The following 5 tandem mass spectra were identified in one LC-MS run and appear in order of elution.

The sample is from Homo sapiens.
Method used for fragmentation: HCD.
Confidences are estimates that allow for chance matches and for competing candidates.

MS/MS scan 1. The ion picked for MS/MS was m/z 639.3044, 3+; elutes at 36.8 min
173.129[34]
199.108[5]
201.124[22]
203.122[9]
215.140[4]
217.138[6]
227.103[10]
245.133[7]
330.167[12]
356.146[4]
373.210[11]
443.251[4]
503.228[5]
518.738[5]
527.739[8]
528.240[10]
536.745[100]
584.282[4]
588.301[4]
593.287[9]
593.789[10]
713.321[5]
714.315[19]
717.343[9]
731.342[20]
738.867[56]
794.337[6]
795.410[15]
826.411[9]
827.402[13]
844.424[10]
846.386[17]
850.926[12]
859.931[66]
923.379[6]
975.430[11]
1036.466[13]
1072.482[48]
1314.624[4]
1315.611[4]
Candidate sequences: {"MVGNTVELPEEENTPEK": "99%"}
Mods: none
Elemental formula: C80H130N20O32S
Error: +1.7 ppm
From protein: Neuronal calcium sensor 1 (NCS1, P62166)
Fragment matches:
173.13  internal TV-28
199.11  internal TP
201.12  internal TV
203.12  a2
227.10  internal PE
330.17  internal TVE
356.15  internal PEE
373.21  y3
443.25  internal TVEL
503.23  b5
527.74  y9-18^2+
528.24  y9-18^2+ isotope
536.75  y9^2+
584.28  b6-18
588.30  y5
593.29  y10^2+
593.79  y10^2+ isotope
714.32  b7-17
717.34  y6
731.34  b7
826.41  b8-18
827.40  b8-17
844.42  b8
846.39  y7
975.43  y8
1072.48  y9

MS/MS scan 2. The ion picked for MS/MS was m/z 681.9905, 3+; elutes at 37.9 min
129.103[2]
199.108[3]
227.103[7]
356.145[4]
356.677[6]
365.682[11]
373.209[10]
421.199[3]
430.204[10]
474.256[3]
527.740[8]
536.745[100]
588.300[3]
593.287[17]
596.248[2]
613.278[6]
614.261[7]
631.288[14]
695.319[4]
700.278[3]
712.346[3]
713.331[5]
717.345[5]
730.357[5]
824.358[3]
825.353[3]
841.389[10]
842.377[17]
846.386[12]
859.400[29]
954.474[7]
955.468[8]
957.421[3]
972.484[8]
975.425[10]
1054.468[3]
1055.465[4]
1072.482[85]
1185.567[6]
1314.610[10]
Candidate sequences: {"QMVGNTVELPEEENTPEK": "99%"}
Mods: none
Elemental formula: C85H138N22O34S
Error: +1.5 ppm
From protein: Neuronal calcium sensor 1 (NCS1, P62166)
Fragment matches:
129.10  y1-18
199.11  internal TP
227.10  internal PE
356.15  internal PEE
373.21  y3
474.26  y4
527.74  y9-18^2+
536.75  y9^2+
588.30  y5
593.29  y10^2+
613.28  b6-18
614.26  b6-17
631.29  b6
700.28  internal PEEENT
712.35  b7-18
713.33  b7-17
717.35  y6
730.36  b7
841.39  b8-18
842.38  b8-17
846.39  y7
859.40  b8
954.47  b9-18
957.42  y8-18
972.48  b9
975.43  y8
1054.47  y9-18
1055.47  y9-17
1072.48  y9
1185.57  y10
1314.61  y11

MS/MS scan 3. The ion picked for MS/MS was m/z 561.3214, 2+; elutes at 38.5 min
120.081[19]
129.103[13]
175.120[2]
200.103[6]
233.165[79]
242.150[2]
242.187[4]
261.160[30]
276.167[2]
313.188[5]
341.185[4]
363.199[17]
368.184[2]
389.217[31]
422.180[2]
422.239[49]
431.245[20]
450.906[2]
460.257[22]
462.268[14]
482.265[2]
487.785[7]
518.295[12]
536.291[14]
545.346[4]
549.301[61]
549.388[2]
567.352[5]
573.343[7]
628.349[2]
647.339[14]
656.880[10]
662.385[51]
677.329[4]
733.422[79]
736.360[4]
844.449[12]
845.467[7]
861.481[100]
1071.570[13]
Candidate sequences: {"FIQALSVTSR": "99%"}
Mods: none
Elemental formula: C50H84N14O15
Error: +3.7 ppm
From protein: Neuronal calcium sensor 1 (NCS1, P62166)
Fragment matches:
120.08  imm(F)
175.12  y1
200.10  internal QA
233.17  a2
242.15  internal IQ
261.16  b2
313.19  internal IQA
363.20  y3
389.22  b3
422.24  y8-18^2+
431.25  y8^2+
460.26  b4
462.27  y4
487.79  y9^2+
545.35  a5
549.30  y5
573.34  b5
662.39  y6
733.42  y7
844.45  y8-17
861.48  y8

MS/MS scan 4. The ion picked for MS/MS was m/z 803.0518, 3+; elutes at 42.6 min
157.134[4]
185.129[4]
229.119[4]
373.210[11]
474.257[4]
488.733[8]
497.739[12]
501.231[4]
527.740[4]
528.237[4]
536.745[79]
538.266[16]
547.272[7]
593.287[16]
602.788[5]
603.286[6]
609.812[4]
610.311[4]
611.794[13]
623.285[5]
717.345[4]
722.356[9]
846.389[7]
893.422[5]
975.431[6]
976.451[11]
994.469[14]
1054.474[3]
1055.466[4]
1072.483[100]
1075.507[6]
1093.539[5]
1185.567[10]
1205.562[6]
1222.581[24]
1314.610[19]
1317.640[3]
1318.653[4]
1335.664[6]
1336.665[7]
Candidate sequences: {"AIYQM[Oxidation]VGNTVELPEEENTPEK": "99%"}
Mods: oxidation on M5
Elemental formula: C103H163N25O39S
Error: +3.1 ppm
From protein: Neuronal calcium sensor 1 (NCS1, P62166)
Fragment matches:
157.13  a2
185.13  b2
229.12  y4-17^2+
373.21  y3
474.26  y4
527.74  y9-18^2+
528.24  y9-17^2+
536.75  y9^2+
593.29  y10^2+
623.29  b5
717.35  y6
722.36  b6
846.39  y7
893.42  b8
975.43  y8
976.45  b9-18
994.47  b9
1054.47  y9-18
1055.47  y9-17
1072.48  y9
1093.54  b10
1185.57  y10
1205.56  b11-17
1222.58  b11
1314.61  y11
1335.66  b12
1336.67  b12 isotope

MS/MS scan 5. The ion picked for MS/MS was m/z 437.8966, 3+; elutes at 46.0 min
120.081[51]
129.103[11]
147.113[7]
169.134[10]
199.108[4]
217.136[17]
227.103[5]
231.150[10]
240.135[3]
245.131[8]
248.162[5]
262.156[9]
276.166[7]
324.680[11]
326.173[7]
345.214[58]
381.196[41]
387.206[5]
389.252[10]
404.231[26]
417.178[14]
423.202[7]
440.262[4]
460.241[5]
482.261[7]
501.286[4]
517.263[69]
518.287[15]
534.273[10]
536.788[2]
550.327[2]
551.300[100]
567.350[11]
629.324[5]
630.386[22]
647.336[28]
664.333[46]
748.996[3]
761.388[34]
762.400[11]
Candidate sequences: {"KQFFPFGDPTK": "99%"}
Mods: none
Elemental formula: C64H90N14O16
Error: +1.6 ppm
From protein: Neuronal calcium sensor 1 (NCS1, P62166)
Fragment matches:
120.08  imm(F)
129.10  y1-18
147.11  y1
199.11  internal PT
217.14  internal FP-28
240.14  b2-17
245.13  internal FP
248.16  y2
324.68  b5^2+
345.21  y3
381.20  y7^2+
387.21  b3-17
404.23  b3
417.18  internal PFGD
423.20  internal QFF
460.24  y4
517.26  y5
534.27  b4-17
551.30  b4
664.33  y6
761.39  y7